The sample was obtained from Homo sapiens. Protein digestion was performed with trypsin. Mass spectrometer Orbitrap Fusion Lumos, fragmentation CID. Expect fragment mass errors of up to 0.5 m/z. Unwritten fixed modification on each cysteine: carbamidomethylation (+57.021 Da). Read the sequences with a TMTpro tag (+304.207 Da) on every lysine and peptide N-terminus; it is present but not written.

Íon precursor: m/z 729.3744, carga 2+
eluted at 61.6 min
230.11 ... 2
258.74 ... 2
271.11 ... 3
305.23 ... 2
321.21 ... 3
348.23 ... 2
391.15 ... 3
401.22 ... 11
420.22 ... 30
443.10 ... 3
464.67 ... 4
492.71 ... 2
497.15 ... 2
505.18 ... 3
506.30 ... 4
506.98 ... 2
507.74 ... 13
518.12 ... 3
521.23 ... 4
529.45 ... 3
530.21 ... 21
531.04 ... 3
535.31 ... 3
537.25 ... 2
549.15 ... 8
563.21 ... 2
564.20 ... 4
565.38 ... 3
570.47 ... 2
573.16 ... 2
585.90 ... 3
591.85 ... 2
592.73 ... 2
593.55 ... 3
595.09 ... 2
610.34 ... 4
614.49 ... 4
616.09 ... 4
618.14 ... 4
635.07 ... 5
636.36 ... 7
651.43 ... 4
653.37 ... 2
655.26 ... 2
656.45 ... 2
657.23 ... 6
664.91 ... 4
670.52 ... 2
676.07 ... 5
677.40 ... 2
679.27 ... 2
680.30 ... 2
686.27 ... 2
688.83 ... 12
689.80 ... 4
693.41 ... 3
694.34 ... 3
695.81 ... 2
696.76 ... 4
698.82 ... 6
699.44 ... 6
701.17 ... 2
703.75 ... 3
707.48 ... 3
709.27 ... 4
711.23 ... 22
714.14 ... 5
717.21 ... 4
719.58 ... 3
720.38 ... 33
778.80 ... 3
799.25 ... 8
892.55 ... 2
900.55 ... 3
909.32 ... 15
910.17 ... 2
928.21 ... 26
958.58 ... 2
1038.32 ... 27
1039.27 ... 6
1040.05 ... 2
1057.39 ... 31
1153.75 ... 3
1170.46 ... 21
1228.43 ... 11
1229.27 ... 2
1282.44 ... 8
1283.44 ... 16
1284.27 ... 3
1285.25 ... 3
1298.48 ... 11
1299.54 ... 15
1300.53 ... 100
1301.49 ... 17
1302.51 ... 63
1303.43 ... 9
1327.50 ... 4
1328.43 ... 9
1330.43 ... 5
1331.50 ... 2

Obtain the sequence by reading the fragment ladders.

Precursor m/z = 729.3744, charge = 2+, neutral mass = 1456.734 Da.

From the C-terminus, the y series, with water plus one proton (19.018) as its origin:
y? 401.22: +382.20 = residues left unassigned
y? 530.21: +128.99 = E
y? 909.32: +379.11 = residues left unassigned
y? 1038.32: +129.00 = E
End of the y ladder to MH+: 419.42 = D with the terminal +304.21

The b series goes from the N-terminus, and its starting value is a proton (1.007):
b1 420.22: +419.21 = D with the terminal +304.21
b2 549.15: +128.93 = E
b4 799.25: +250.10 = a gap (could be H + L/I, or S + Y, in either order)
b5 928.21: +128.96 = E
b6 1057.39: +129.18 = E
b7 1170.46: +113.07 = L/I
b8 1283.44: +112.98 = L/I
Subtracting water and the last b ion from MH+: 156.29 = R

That gives DE{250.10}EELLR; these steps do not settle the rest. Read L as L or I.

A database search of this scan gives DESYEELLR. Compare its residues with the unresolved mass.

- SY: calculated 250.095, observed 250.10
Peptide mass: 1456.737 Da (calculated).

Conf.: near certain
Peaks accounted for:
| m/z | ion |
|---|---|
| 720.38 | p-18^2 |
| 1057.39 | b6 |
| 420.22 | b1 |
| 1038.32 | y8 |
| 928.21 | b5 |
| 530.21 | y4 |
| 1170.46 | b7 |
| 1283.44 | b8 |
| 909.32 | y7 |
| 401.22 | y3 |
| 549.15 | b2 |
| 799.25 | b4 |
| 521.23 | a2 |
| 618.14 | b3-18 |
| 271.11 | y2-17 |
| 531.04 | y4 iso1 |
| 1284.27 | b8 iso1 |
| 910.17 | y7 iso1 |